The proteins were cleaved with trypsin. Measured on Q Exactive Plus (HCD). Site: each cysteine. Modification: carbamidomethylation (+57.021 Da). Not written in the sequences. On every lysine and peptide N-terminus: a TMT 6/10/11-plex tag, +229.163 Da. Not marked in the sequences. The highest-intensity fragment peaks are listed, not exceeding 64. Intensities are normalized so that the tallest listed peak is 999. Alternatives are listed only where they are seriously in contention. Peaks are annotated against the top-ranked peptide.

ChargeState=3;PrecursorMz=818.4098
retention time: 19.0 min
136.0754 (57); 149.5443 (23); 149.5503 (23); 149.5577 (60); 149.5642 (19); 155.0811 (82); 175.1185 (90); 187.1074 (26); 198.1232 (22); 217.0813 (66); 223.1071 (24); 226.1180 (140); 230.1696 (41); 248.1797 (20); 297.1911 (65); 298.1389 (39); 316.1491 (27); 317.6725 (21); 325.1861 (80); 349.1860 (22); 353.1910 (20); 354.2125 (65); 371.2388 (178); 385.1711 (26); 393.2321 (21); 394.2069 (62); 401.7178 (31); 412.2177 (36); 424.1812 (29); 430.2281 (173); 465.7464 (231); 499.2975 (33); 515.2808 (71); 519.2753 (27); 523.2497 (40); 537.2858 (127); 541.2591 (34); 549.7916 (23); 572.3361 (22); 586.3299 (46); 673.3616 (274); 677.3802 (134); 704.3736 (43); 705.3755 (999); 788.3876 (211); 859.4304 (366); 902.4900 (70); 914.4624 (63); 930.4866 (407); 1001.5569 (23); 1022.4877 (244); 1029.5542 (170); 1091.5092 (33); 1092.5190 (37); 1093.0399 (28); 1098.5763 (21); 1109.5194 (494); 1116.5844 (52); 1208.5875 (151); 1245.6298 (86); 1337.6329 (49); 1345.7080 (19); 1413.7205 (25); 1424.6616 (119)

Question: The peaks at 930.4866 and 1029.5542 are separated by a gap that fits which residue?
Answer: Difference 99.0676, in line with valine (V) (residue mass 99.0684).

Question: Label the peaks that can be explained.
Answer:
y1: 175.1185
y3: 371.2388
y4: 499.2975
y5: 586.3299
y6: 673.3616
y7: 788.3876
y8: 859.4304
y9: 1022.4877
y10: 1109.5194
y11: 1208.5875
y12: 1337.6329
y13: 1424.6616
b1: 393.2321
b3: 537.2858
b5: 705.3755
b8: 930.4866
b9: 1029.5542
b10: 1116.5844
b11: 1245.6298
y3-NH3: 354.2125
y10-H2O: 1091.5092
b3-H2O: 519.2753
b10-H2O: 1098.5763
b13-H2O: 1413.7205
a5: 677.3802
a8: 902.4900
a9: 1001.5569
PG internal: 155.0811
VS internal: 187.1074
QP-CO internal: 198.1232
SE internal: 217.0813
QP internal: 226.1180
VSE-H2O internal: 298.1389
VSE internal: 316.1491
QPV internal: 325.1861
PAPGA internal: 394.2069
SQPV internal: 412.2177
PGAVSE internal: 541.2591
Y immonium: 136.0754
cleaved tag: 230.1696
y10-H2O isotope: 1092.5190

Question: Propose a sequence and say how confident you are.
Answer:
* YGSPAPGAVSEVSYADSSQPVR	secure